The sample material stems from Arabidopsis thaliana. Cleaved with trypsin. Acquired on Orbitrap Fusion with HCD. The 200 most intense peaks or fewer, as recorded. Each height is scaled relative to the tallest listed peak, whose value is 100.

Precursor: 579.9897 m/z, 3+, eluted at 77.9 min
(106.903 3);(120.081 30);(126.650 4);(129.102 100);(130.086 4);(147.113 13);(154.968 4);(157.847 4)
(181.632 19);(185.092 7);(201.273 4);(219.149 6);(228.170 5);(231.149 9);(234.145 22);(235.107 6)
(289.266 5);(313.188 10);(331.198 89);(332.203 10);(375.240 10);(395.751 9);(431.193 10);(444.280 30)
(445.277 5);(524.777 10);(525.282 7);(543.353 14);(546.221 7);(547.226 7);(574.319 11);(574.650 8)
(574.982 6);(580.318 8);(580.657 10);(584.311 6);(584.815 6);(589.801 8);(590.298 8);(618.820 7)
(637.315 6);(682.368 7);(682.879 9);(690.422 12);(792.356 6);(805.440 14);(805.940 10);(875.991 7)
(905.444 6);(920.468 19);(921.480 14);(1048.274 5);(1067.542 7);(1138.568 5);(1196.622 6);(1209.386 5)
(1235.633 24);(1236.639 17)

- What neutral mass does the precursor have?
  Computed: 1736.947 Da. Method: (m/z − 1.00728) × 3.

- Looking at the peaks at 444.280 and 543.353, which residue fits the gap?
  The peaks are 99.073 apart, matching valine (V) with residue mass 99.068.

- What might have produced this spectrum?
  - KFVKPAFDDFVLPSK, 99%

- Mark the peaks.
  * 147.11 = y1
* 234.15 = y2
* 331.20 = y3
* 444.28 = y4
* 543.35 = y5
* 690.42 = y6
* 805.44 = y7
* 920.47 = y8
* 1067.54 = y9
* 1235.63 = y11
* 682.37 = y12^2
* 375.24 = b3
* 524.78 = b9^2
* 129.10 = y1-H2O
* 130.09 = y1-NH3
* 313.19 = y3-H2O
* 589.80 = b10-NH3^2
* 574.32 = precursor-NH3^3
* 185.09 = int PS
* 228.17 = int VK
* 431.19 = int PAFD
* 546.22 = int PAFDD
* 120.08 = Imm-F
* 332.20 = y3 13C
* 525.28 = b9^2 13C
* 574.65 = precursor-NH3^3 13C
* 574.98 = precursor-NH3^3 13C2
* 590.30 = b10-NH3^2 13C
* 1236.64 = y11 13C

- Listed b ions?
  b3 and b9.

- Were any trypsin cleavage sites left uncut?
  The peptide has 1, after K1.

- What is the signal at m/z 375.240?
  m/z 375.240 is identified as b3, representing the first 3 residues (KFV), charge 1+.